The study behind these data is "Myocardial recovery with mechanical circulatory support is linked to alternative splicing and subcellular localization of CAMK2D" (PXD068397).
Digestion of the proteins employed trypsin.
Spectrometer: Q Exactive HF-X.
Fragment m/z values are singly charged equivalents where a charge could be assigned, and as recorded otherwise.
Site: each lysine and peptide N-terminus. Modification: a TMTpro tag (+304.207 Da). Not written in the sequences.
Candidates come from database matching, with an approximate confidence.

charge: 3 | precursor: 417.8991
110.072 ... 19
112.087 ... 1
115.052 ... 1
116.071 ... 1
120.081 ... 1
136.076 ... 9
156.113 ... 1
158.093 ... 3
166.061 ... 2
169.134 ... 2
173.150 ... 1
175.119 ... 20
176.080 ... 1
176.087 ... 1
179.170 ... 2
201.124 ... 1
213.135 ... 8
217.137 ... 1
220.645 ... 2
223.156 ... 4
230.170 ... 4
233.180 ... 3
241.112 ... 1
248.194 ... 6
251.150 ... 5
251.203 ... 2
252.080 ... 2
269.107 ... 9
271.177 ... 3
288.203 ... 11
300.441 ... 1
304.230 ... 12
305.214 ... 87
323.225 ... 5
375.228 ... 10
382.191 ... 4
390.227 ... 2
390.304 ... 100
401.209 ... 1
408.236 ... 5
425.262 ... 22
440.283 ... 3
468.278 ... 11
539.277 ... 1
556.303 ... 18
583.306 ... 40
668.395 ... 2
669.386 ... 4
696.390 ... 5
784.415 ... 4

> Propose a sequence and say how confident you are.
YDIMHLR
Confidence: 0.99

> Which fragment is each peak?
- 110.072: H immonium
- 112.087: R-NH3 immonium
- 136.076: Y immonium
- 158.093: y1-NH3
- 175.119: y1
- 213.135: y3 2+
- 223.156: int(HL-CO)
- 241.112: int(MH-CO)
- 251.150: int(HL)
- 269.107: int(MH)
- 271.177: y2-NH3
- 288.203: y2
- 305.214: whole tag
- 382.191: int(IMH)
- 408.236: y3-NH3
- 425.262: y3
- 440.283: a1
- 468.278: b1
- 539.277: y4-NH3
- 556.303: y4
- 583.306: b2
- 668.395: a3
- 669.386: y5
- 696.390: b3
- 784.415: y6

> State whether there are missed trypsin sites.
No missed sites.